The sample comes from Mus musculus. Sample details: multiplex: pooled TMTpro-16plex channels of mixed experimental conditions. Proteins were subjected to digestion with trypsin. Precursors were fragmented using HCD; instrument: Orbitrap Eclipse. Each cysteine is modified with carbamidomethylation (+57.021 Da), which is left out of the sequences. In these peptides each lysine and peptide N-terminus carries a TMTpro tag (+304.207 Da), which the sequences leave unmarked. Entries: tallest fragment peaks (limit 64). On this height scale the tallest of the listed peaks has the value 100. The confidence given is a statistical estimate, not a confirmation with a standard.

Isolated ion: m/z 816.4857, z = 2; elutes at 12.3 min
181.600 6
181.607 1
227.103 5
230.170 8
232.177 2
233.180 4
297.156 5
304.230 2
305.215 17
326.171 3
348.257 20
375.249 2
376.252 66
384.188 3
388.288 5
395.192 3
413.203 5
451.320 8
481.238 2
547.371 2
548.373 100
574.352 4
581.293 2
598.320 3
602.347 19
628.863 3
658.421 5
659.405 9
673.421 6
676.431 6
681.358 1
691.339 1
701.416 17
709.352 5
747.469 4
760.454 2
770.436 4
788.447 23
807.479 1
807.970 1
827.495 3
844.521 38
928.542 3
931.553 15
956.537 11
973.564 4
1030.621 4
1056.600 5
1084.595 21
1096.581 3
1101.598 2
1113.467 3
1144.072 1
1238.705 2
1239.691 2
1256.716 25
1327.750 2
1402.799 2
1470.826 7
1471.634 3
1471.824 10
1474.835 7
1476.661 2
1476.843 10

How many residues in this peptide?
Its length is 10 residues.

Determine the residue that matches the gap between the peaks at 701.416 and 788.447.
For a gap of 87.031, the match is serine (S), with residue mass 87.032.

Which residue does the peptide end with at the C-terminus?
It is lysine (K).

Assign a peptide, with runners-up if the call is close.
APEVSPAQPK
Posterior probability: 0.99

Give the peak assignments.
451.320  y1
548.373  y2
676.431  y3
747.469  y4
844.521  y5
931.553  y6
1030.621  y7
1256.716  y9
628.863  y9^2+
376.252  b1
602.347  b3
701.416  b4
788.447  b5
956.537  b7
1084.595  b8
658.421  y3-H2O
659.405  y3-NH3
827.495  y5-NH3
1238.705  y9-H2O
1239.691  y9-NH3
770.436  b5-H2O
348.257  a1
574.352  a3
673.421  a4
760.454  a5
928.542  a7
1056.600  a8
807.479  precursor-H2O^2+
807.970  precursor-NH3^2+
227.103  internal-PE
297.156  internal-PAQ
326.171  internal-PEV
384.188  internal-SPAQ
413.203  internal-PEVS
581.293  internal-PEVSPA
305.215  cleaved tag

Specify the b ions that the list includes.
b1, b3, b4, b5, b7 and b8.

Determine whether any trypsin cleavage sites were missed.
No.